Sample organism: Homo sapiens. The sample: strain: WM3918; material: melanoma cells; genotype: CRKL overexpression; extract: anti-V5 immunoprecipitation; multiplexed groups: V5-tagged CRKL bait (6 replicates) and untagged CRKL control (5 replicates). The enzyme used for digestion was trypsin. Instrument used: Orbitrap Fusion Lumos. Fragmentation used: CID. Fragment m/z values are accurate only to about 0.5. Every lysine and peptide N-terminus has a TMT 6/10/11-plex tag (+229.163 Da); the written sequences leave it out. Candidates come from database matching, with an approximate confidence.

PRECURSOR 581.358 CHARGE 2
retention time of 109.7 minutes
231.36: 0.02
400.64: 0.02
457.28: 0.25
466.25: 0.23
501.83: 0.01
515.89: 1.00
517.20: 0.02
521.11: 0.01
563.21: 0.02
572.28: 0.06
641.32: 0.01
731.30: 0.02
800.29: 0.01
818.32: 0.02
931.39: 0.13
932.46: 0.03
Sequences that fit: {"QYPISLVL": 0.90}
PTMs: only the fixed ones
Formula: C53[13C]4H93N10[15N]O14
Monoisotopic mass: 1160.7008 Da
Matched intensity: 14%
Peptide ends: one end was not made by the enzyme
Residues the ladder does not order: Q1-I4, V7-L8
Interpreted peaks: 931.39 -> b6 | 572.28 -> prec-H2O++ | 932.46 -> b6 iso1 | 731.30 -> b4 | 818.32 -> b5 | 800.29 -> b5-H2O